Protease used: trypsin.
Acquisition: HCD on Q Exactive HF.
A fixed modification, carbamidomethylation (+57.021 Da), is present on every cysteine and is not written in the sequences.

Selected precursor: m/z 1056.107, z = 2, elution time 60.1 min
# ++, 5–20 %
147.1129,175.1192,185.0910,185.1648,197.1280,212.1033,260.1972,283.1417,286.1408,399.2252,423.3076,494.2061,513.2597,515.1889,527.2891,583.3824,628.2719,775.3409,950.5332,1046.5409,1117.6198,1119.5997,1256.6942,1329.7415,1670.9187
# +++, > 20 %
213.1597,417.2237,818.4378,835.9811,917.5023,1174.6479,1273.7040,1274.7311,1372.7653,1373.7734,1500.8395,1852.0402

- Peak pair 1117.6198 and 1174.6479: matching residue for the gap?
  Gap 57.0281: glycine (G), residue mass 57.0215.

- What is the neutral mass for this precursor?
  Subtract 1.00728 from the m/z and multiply the result by 2: 2110.199 Da.

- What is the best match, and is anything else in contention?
  LVLDGIQVVGSLVGTREDLK (confidence 0.99)

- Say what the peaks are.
  1174.6479 (y(11)) | 1273.7040 (y(12)) | 1500.8395 (y(14)) | 818.4378 (y(7)) | 1373.7734 (y(13) 13C) | 213.1597 (b(2)) | 1372.7653 (y(13)) | 835.9811 (y(16)^2+) | 917.5023 (y(8)) | 1852.0402 (b(18)) | 260.1972 (y(2)) | 185.1648 (a(2)) | 1117.6198 (y(10)) | 286.1408 (internal LDG) | 1256.6942 (y(12)-NH3) | 1670.9187 (y(16)) | 147.1129 (y(1)) | 399.2252 (internal LDGI)

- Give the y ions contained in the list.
  y1, y2, y7, y8, y10, y11, y12, y13, y14 and y16.

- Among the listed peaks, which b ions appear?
  b2 and b18.

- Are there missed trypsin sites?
  Missed cleavages: 1; C-terminal to R16.